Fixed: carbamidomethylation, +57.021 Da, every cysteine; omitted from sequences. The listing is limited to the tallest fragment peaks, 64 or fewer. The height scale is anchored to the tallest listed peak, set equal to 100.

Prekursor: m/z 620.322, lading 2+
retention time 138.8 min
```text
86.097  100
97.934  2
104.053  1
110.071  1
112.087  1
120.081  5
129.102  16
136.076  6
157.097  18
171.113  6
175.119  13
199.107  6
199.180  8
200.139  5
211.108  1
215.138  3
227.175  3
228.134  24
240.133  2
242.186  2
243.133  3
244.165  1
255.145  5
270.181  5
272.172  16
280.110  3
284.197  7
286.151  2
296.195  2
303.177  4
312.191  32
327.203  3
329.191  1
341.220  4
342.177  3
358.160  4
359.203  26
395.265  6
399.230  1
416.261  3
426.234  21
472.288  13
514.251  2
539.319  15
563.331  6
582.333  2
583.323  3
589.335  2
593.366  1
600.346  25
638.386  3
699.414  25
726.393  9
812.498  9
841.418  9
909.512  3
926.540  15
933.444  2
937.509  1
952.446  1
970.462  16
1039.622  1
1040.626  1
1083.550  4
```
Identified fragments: y1 +R (175.119) | y2 +Q (303.177) | y3 +I (416.261) | y4 +F (563.331) | y5 +Y (726.393) | y6 +D (841.418) | y7 +E (970.462) | y8 +I (1083.550) | b1 +(carb)-L (157.097) | b2 +I (270.181) | b4 +ED (514.251) | y2-NH3 (286.151) | y7-H2O (952.446) | a1 (129.102) | a2 (242.186) | internal IE-CO (215.138) | internal IE (243.133) | internal IED (358.160) | imm. L/I (86.097) | imm. R-NH3 (112.087) | imm. F (120.081) | imm. Y (136.076)
Putative peptide: (carb)-LIEDYFIQR, 85%
Chemical formula: C57H86N14O17
Calculated mass: 1238.6295 Da
Cleavages seen: 8 of 8
From protein: Elongation factor 1-gamma (NEMVEDRAFT_v1g178546, A7RIW1)
Protein positions: 400-408
Species: Nematostella vectensis
Measured neutral mass: 1238.629 Da
Stretches of unproven order: none

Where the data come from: Source species: Nematostella vectensis. enzyme=trypsin. Instrument: Q Exactive, HCD.